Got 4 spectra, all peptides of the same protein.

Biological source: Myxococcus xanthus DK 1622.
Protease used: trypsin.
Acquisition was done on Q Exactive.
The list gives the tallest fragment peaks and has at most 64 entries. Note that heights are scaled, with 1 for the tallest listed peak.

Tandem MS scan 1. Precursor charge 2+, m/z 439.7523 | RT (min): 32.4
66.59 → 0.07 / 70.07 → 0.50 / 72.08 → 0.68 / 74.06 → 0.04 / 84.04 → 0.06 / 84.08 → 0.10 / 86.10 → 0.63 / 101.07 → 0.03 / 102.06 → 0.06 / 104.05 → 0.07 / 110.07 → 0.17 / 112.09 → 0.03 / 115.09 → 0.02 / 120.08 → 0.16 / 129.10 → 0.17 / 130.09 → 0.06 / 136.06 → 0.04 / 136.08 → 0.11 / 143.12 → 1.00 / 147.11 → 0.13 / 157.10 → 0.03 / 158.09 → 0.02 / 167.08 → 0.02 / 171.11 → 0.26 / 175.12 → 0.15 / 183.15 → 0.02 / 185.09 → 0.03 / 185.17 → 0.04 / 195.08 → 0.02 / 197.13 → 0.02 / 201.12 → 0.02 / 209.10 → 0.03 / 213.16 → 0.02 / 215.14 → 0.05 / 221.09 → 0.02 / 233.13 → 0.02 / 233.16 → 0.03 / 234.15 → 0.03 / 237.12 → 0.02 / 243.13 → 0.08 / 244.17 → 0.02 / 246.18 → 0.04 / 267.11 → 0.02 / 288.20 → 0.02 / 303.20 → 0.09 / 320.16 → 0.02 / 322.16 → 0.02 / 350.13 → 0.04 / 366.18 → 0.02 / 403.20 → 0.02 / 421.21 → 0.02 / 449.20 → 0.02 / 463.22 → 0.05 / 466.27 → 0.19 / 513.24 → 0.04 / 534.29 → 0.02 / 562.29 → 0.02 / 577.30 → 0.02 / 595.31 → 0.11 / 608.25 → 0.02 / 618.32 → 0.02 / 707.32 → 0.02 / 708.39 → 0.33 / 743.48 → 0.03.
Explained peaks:
72.08	V immonium
84.04	E-H2O immonium
84.08	K-NH3 immonium
86.10	L/I immonium
102.06	E immonium
129.10	y1-H2O
130.09	y1-NH3
136.08	Y immonium
143.12	a2
147.11	y1
157.10	internal GV
171.11	b2
185.17	internal VL-CO
213.16	internal VL
215.14	internal LE-CO
221.09	internal YG
243.13	internal LE
246.18	y2
303.20	y3
320.16	internal YGV
350.13	internal EYG
449.20	internal EYGV
463.22	internal LEYG
466.27	y4
577.30	y5-H2O
595.31	y5
708.39	y6
Ranked matches:
1. AVLEYGVK - 99%

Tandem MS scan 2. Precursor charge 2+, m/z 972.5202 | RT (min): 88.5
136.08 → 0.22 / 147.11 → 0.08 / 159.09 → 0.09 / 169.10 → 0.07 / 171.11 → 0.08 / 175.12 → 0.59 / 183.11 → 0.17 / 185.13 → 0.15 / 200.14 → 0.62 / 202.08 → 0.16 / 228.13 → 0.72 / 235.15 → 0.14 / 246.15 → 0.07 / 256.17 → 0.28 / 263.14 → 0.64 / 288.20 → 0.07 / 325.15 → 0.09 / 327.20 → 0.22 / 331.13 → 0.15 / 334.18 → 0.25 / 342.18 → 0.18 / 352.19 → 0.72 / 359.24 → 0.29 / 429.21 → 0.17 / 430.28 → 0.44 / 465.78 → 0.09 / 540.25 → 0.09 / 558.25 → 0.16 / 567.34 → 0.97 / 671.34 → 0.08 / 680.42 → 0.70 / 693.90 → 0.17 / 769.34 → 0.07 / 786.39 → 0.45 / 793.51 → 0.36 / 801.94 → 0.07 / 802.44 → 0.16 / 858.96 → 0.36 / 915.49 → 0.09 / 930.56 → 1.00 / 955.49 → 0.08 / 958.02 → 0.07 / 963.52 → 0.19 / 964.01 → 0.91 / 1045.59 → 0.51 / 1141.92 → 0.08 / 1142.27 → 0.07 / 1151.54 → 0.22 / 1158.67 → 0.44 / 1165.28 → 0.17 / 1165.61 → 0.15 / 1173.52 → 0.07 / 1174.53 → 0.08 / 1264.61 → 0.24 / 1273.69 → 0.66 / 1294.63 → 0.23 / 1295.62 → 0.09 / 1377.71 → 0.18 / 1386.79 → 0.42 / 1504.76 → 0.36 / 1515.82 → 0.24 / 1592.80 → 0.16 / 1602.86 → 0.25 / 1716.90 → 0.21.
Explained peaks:
175.12	y1
185.13	internal AL
200.14	a2
202.08	internal NS
228.13	b2
256.17	internal AAL
288.20	y2
325.15	b3-NH3
331.13	internal NSE
342.18	b3
359.24	y3
429.21	b4
430.28	y4
465.78	y8++
540.25	b5-H2O
558.25	b5
567.34	y5
671.34	b6
680.42	y6
693.90	y12++
769.34	b7-NH3
793.51	y7
801.94	y14++
858.96	y15++
915.49	y16++
930.56	y8
963.52	p-H2O++
964.01	p-NH3++
1045.59	y9
1151.54	b10
1158.67	y10
1264.61	b11
1273.69	y11
1377.71	b12
1386.79	y12
1515.82	y13
1602.86	y14
1716.90	y15
Ranked matches:
1. NLNSELDLDHIIHAALR - 99%

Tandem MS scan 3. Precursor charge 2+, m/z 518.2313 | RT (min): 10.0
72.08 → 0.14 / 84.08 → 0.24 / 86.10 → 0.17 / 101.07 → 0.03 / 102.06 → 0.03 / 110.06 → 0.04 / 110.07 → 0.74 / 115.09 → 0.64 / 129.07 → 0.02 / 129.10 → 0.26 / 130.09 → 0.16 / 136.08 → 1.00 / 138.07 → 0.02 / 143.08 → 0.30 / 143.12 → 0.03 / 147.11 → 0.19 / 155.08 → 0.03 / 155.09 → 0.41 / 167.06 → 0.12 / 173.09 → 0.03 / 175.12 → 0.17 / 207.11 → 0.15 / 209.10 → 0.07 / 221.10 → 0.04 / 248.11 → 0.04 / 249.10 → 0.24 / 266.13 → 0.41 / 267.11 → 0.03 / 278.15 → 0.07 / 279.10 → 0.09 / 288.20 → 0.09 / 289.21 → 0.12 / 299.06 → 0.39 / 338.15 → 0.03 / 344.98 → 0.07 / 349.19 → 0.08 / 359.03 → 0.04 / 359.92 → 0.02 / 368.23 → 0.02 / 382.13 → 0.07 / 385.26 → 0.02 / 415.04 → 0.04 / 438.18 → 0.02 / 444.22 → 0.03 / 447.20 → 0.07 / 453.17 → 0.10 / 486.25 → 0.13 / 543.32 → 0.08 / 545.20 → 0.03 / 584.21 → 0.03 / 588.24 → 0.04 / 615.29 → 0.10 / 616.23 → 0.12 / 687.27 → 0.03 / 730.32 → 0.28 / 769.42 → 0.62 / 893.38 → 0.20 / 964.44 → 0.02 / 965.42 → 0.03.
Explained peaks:
84.08	K-NH3 immonium
102.06	E immonium
110.07	H immonium
115.09	a2
129.10	y1-H2O
130.09	y1-NH3
136.08	Y immonium
143.08	b2
147.11	y1
209.10	internal HA
249.10	internal EH-H2O
267.11	internal EH
278.15	y2
279.10	internal YD
338.15	internal EHA
349.19	y3
382.13	internal DEH
438.18	y7-H2O++
447.20	y7++
453.17	internal DEHA
486.25	y4
545.20	internal YDEH
615.29	y5
687.27	b6
730.32	y6
893.38	y7
Ranked matches:
1. AAYDEHAMK - 99%

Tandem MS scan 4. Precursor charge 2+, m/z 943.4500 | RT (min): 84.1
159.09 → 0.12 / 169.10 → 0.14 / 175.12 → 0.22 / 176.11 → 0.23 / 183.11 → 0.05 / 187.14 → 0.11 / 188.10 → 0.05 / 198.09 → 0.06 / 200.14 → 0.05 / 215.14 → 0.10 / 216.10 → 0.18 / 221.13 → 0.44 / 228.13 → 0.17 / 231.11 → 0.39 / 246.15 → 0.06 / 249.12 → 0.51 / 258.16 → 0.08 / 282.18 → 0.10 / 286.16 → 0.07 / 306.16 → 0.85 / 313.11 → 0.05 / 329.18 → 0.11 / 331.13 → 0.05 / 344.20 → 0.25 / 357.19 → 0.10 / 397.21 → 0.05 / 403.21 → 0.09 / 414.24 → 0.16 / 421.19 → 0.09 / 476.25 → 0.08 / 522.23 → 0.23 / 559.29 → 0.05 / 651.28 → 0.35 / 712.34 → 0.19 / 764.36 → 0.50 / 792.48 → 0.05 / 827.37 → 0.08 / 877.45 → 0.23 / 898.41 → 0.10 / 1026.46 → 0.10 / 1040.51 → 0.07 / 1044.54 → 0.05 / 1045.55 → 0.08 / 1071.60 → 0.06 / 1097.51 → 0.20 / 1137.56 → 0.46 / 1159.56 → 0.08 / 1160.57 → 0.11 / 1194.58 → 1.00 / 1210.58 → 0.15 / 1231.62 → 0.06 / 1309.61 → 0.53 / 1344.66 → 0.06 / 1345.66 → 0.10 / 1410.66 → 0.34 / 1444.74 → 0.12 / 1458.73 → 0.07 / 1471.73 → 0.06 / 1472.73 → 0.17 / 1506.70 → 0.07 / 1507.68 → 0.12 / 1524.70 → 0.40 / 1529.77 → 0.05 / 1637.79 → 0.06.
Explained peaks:
175.12	y1
187.14	internal TI-CO
188.10	internal NT-CO
198.09	internal NT-H2O
200.14	internal IN-CO
215.14	internal TI
216.10	internal NT
221.13	a2
228.13	internal IN
231.11	b2-H2O
249.12	b2
306.16	y2
313.11	internal NTD-H2O
329.18	internal TIN
331.13	internal NTD
344.20	b3-H2O
421.19	y3
476.25	b4
522.23	y4
559.29	b5-H2O
651.28	y5
764.36	y6
877.45	y7
1040.51	y8
1137.56	y9
1194.58	y10
1309.61	y11
1410.66	y12
1506.70	y13-H2O
1507.68	y13-NH3
1524.70	y13
1637.79	y14
Ranked matches:
1. FTINTDGPYLLETDMR - 99%

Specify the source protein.
adenosine deaminase (MXAN_3029, Q1D7Y5).

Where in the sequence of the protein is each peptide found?
NLNSELDLDHIIHAALR (105-121), AVLEYGVK (126-133), AAYDEHAMK (234-242), FTINTDGPYLLETDMR (284-299).

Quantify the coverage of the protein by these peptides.
50 of 331 residues, which is 15%.